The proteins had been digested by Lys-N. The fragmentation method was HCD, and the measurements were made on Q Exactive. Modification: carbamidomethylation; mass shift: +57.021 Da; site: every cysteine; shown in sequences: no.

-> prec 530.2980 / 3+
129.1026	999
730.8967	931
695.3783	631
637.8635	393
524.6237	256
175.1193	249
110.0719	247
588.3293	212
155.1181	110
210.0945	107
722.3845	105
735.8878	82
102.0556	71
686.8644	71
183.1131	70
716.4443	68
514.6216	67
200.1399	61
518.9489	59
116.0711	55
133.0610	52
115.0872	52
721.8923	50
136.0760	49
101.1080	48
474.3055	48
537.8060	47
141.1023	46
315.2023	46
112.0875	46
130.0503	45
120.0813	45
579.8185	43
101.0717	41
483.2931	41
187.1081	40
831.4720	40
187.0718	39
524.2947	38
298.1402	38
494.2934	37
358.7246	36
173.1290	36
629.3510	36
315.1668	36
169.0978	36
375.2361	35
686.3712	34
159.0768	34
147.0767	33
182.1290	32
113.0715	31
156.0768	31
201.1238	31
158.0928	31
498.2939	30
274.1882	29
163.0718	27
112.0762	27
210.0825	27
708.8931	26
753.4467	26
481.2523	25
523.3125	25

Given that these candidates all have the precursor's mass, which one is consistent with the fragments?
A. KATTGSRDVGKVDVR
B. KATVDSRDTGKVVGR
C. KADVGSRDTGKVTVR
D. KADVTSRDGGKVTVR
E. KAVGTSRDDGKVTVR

Option D. Count of matched b and y ions: 5 for A, 9 for B, 10 for C, 15 for D and 7 for E.

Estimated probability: 0.99
Assignments:
  730.90 y14++
  695.38 y13++
  637.86 y12++
  524.62 prec-NH3+++
  175.12 y1
  588.33 y11++
  722.38 y14-NH3++
  686.86 y13-NH3++
  183.11 b2-NH3
  716.44 y7
  200.14 b2
  721.89 y14-H2O++
  101.11 a1
  474.31 y4
  537.81 y10++
  112.09 immonium R-NH3
  579.82 y11-NH3++
  831.47 y8
  187.07 internal AD
  524.29 prec-H2O+++
  298.14 b3-NH3
  494.29 y9++
  358.72 y7++
  173.13 internal VT-CO
  629.35 y12-NH3++
  315.17 b3
  375.24 y3
  686.37 y13-H2O++
  159.08 internal AD-CO
  182.13 b2-H2O
  201.12 internal VT
  158.09 y1-NH3
  274.19 y2